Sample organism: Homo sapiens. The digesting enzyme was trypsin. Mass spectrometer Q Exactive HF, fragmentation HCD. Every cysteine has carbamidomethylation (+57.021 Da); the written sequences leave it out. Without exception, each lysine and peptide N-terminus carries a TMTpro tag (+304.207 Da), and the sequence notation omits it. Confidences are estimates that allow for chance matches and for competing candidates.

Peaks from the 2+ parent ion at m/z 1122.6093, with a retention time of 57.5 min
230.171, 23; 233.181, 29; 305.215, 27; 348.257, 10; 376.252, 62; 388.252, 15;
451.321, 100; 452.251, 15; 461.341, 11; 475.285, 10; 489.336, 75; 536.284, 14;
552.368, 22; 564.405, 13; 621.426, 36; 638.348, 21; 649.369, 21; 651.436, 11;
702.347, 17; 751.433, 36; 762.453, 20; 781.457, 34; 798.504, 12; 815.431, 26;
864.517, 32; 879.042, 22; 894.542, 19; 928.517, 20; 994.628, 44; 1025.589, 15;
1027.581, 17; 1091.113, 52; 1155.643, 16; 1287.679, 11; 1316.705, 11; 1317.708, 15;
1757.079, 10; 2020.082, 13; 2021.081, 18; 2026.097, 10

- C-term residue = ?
  Lysine, written K.

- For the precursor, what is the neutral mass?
  A neutral mass of 2243.204 Da follows from (m/z − 1.00728) × 2.

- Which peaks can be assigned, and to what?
  451.321: y(1), 564.405: y(2), 621.426: y(3), 781.457: y(4), 894.542: y(5), 1025.589: y(6), 1316.705: y(8), 452.251: b(1), 702.347: b(3), 815.431: b(4), 928.517: b(5), 475.285: b(2)-CH4SO, 638.348: b(3)-CH4SO, 751.433: b(4)-CH4SO, 864.517: b(5)-CH4SO, 1027.581: b(6)-CH4SO, 1155.643: b(7)-CH4SO, 305.215: tag ion, 1317.708: y(8) isotope

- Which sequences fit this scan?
  * M(ox)SYLLYQMLCGIK, probability 99%

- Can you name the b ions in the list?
  b1, b3, b4 and b5.

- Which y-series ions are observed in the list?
  y1, y2, y3, y4, y5, y6 and y8.

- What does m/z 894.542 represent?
  Peak at m/z 894.542, assigned y(5): the last 5 residues (LCGIK), charge 1+.